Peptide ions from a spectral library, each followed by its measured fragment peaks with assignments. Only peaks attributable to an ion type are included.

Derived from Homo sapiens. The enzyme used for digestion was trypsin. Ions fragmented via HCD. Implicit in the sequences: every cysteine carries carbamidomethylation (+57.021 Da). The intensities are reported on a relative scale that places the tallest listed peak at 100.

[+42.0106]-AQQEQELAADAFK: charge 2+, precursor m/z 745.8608
101.071 42 imm Q
102.055 58 imm E
120.081 52 imm F
129.103 65 y1-H2O
130.087 42 y1-NH3
147.113 100 y1
214.119 38 a2
224.103 91 b2-H2O
242.115 86 b2
258.110 54 int(AAD)
294.183 19 y2
352.162 21 b3-H2O
365.222 22 y3
370.178 39 b3
387.155 19 int(EQE)
480.252 67 y4
551.294 56 y5
622.323 73 y6
Estimated confidence: 99%

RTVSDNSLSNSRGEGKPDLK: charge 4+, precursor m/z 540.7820
129.102 35 y1-H2O
130.085 13 y1-NH3
147.113 40 y1
213.086 11 int(PD)
260.197 62 y2
357.224 35 b3
371.679 11 b7-H2O^2
375.219 9 y3
426.248 7 b4-H2O
444.257 32 b4
472.279 26 y4
559.282 71 b5
600.828 13 y11^2
635.331 14 y12-H2O^2
644.334 100 y12^2
673.324 51 b6
700.880 31 y13^2
742.340 23 b7-H2O
744.405 20 y14^2
760.359 66 b7
Estimated confidence: 99%

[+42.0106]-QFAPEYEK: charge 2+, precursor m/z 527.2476
101.071 4 imm Q
102.055 9 imm E
120.081 15 imm F
129.102 17 y1-H2O
130.087 9 y1-NH3
136.076 12 imm Y
143.082 25 a1
147.113 25 y1
171.077 3 b1
199.109 5 int(PE-CO)
227.101 21 int(PE)
258.146 8 y2-H2O
276.155 11 y2
290.150 25 a2
300.133 7 b2-H2O
301.119 32 b2-NH3
318.145 13 b2
333.161 16 y5^2
361.190 3 a3
389.180 8 b3
390.166 12 int(PEY)
439.220 30 y3
519.208 15 int(PEYE)
568.262 12 y4
665.314 100 y5
736.351 66 y6
883.426 13 y7
Estimated confidence: 99%